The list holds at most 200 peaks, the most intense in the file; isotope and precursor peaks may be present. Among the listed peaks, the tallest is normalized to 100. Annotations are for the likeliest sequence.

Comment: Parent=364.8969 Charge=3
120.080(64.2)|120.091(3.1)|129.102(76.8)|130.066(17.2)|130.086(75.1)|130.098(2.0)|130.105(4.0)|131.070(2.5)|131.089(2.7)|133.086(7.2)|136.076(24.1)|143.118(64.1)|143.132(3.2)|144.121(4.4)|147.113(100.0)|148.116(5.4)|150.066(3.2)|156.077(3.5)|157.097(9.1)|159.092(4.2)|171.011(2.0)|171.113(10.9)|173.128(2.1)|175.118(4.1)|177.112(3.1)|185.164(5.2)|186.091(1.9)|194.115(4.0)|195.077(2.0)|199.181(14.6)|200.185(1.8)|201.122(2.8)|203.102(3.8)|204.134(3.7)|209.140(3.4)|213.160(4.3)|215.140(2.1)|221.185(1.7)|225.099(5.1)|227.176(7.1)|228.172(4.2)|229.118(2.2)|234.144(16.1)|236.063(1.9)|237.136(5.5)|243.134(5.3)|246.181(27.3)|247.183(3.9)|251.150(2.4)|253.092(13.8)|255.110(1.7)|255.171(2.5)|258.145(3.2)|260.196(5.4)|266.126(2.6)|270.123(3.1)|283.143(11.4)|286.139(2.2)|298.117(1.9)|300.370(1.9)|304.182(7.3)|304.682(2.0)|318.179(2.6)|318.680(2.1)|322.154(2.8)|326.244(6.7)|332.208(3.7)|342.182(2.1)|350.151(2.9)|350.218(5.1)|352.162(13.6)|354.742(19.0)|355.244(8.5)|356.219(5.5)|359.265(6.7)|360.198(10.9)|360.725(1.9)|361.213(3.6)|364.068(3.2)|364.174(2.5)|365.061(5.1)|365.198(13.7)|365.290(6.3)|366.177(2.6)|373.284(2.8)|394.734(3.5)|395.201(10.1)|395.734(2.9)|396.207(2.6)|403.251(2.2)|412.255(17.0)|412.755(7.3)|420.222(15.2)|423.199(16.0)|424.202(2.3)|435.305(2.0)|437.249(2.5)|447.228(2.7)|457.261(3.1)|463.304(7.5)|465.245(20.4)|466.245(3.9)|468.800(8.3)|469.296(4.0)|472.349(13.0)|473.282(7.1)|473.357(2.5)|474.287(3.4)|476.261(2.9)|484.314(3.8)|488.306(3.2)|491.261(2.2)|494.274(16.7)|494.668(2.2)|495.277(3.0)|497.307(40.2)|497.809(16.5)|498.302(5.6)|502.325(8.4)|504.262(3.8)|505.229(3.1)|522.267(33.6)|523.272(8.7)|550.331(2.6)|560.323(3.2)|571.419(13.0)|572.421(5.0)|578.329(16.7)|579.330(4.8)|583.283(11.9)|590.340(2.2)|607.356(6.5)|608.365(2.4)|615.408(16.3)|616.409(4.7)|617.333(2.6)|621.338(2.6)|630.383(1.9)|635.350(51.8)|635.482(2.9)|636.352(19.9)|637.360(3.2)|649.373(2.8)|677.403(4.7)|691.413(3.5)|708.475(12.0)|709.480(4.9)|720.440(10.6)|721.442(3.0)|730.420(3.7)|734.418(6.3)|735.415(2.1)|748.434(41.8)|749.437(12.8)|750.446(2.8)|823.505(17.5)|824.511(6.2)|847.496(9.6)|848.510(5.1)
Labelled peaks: 147.113 -> y1+ +K, 246.181 -> y2+ +V, 359.265 -> y3+ +L, 472.349 -> y4+ +I, 571.419 -> y5+ +V, 708.475 -> y6+ +H, 354.742 -> y6++, 823.505 -> y7+ +D, 412.255 -> y7++, 468.800 -> y8++ +L, 497.307 -> y9++ +G, 157.097 -> b2+ +VG, 522.267 -> b5+ +LDH, 621.338 -> b6+ +V, 734.418 -> b7+ +I, 847.496 -> b8+ +L, 130.086 -> y1-NH3+, 228.172 -> y2-H2O+, 403.251 -> y7-H2O++, 488.306 -> y9-H2O++, 129.102 -> a2+, 494.274 -> a5+, 143.118 -> internal-GL-CO, 171.113 -> internal-GL, 185.164 -> internal-VI-CO, 199.181 -> internal-IL-CO, 201.122 -> internal-LD-CO, 209.140 -> internal-HV-CO, 213.160 -> internal-VI, 225.099 -> internal-DH-CO, 227.176 -> internal-IL, 229.118 -> internal-LD, 237.136 -> internal-HV, 253.092 -> internal-DH, 286.139 -> internal-GLD, 326.244 -> internal-VIL, 350.218 -> internal-HVI, 352.162 -> internal-DHV, 366.177 -> internal-LDH, 423.199 -> internal-GLDH, 463.304 -> internal-HVIL, 465.245 -> internal-LDHV, 144.121 -> internal-GL-CO isotope, 148.116 -> y1+ isotope, 200.185 -> internal-IL-CO isotope, 247.183 -> y2+ isotope, 355.244 -> y6++ isotope, 412.755 -> y7++ isotope, 424.202 -> internal-GLDH isotope, 466.245 -> internal-LDHV isotope, 495.277 -> a5+ isotope, 497.809 -> y9++ isotope, 523.272 -> b5+ isotope, 572.421 -> y5+ isotope, 709.480 -> y6+ isotope, 735.415 -> b7+ isotope, 824.511 -> y7+ isotope
Peptide candidates:
1. VGLDHVILVK (confidence 99%)
Mods: none; Elemental formula: C51H89N13O13; Theoretical neutral mass: 1091.6703 Da; Error: -1.3 ppm; Backbone bonds with an ion: 9 of 9; Source protein: 2-methylcitrate dehydratase (prpD, Q5ZVB1); Organism: Legionella pneumophila; Order taken from the database: none

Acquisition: The study's record names Legionella pneumophila subsp. pneumophila and Legionella pneumophila subsp. pneumophila str. Philadelphia 1. StrepXT affinity purification, SDS-PAGE, gel band excision, digestion, LC-MS/MS on Orbitrap Exploris 240. Experimental condition: strain: Philadelphia 1 (ATCC 33152); extract: StrepXT affinity purification, SDS-PAGE gel band. The protein sample was treated with trypsin for digestion. For these measurements the instrument was Orbitrap Exploris 240.